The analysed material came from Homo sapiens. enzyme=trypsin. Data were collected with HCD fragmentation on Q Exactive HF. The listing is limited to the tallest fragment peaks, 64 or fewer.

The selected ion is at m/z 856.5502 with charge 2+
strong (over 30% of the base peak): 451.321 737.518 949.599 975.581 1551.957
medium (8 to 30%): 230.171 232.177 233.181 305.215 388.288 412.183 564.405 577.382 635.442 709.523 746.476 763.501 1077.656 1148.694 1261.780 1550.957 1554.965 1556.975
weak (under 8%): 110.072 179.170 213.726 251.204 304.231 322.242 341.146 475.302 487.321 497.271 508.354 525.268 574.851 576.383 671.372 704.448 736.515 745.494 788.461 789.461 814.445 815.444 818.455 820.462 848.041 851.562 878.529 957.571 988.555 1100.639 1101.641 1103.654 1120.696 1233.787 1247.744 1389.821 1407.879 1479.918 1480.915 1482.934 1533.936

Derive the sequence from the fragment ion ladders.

The precursor ion at m/z 856.5502 carries charge 2+, so its neutral mass is 1711.086 Da.

y series (read from the C-terminus; start 19.018, water plus a proton):
y1 451.321: +432.303 = K(+304.21)
y2 564.405: +113.084 = L/I
y3 635.442: +71.037 = A
y4 763.501: +128.059 = Q
y5 878.529: +115.028 = D
y6 975.581: +97.052 = P
End of the y ladder to MH+: 736.51 = K(+304.21) with the terminal +304.21

Starting from a proton (1.007), the b series reads from the N-terminus:
b1 737.518: +736.511 = K(+304.21) with the terminal +304.21
b3 949.599: +212.081 = a mass that would fit D + P
b4 1077.656: +128.057 = Q
b5 1148.694: +71.038 = A
b6 1261.780: +113.086 = L/I
Taking water and the last b ion from MH+ leaves 432.30 = K(+304.21)

The peptide assignment is (tmtpro)-K(tmtpro)PDQAIK(tmtpro), for which the calculated mass is 1711.081 Da. The steps do not tell L from I, so the letters chosen there are not shown by the ladders.

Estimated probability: 0.99
Peaks accounted for: y1+ (451.321); y2+ (564.405); y3+ (635.442); y4+ (763.501); y5+ (878.529); y6+ (975.581); b1+ (737.518); b3+ (949.599); b4+ (1077.656); b5+ (1148.694); b5++ (574.851); b6+ (1261.780); y4-H2O+ (745.494); y4-NH3+ (746.476); y6-H2O+ (957.571); a1+ (709.523); a5+ (1120.696); a6+ (1233.787); p-NH3++ (848.041); PDQ internal (341.146); PDQA internal (412.183); PDQAI internal (525.268); whole tag (305.215)